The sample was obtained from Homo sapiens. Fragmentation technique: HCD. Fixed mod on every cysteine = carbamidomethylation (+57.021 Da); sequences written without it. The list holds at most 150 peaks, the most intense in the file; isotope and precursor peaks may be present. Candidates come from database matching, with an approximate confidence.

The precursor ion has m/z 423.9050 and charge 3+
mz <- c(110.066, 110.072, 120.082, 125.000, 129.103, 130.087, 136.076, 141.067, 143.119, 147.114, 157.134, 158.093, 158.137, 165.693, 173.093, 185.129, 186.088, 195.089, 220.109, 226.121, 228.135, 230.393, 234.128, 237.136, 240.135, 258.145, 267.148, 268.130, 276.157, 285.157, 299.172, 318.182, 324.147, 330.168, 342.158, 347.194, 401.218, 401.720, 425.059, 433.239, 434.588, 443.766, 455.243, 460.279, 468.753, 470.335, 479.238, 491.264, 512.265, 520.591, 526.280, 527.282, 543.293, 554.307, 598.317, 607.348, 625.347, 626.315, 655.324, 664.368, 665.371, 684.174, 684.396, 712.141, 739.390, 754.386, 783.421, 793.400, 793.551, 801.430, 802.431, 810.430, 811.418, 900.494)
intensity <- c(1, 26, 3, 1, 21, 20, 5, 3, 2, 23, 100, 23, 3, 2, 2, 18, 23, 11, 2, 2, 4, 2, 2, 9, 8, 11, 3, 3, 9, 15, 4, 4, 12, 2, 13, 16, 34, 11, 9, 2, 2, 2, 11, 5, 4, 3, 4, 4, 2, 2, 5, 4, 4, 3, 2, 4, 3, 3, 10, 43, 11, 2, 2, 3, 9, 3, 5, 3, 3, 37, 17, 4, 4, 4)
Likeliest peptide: ALNAVHGFIAEK
How sure: firm, 99%
Modifications: none; Molecular formula: C58H92N16O16; Calculated mass: 1268.6877 Da; Error: +4.3 ppm; Intensity explained: 80%; Species: Homo sapiens; Neutral mass: 1268.693 Da; Order taken from the database: A1-L2
Marked peaks:
110.072,immonium H
120.082,immonium F
129.103,y1-18
130.087,y1-17
147.114,y1
157.134,a2
158.093,int(NA-28)
158.137,a2+i
185.129,b2
186.088,int(NA)
195.089,int(HG)
228.135,int(LN)
237.136,int(VH)
258.145,y2-18
276.157,y2
285.157,int(NAV)
299.172,b3
318.182,int(GFI)
330.168,y3-17
342.158,int(HGF)
347.194,y3
401.218,y7(2+)
401.720,y7(2+)+i
455.243,int(HGFI)
460.279,y4
543.293,y10(2+)
607.348,y5
664.368,y6
665.371,y6+i
783.421,y7-18
793.400,b8-17
801.430,y7
802.431,y7+i
810.430,b8
900.494,y8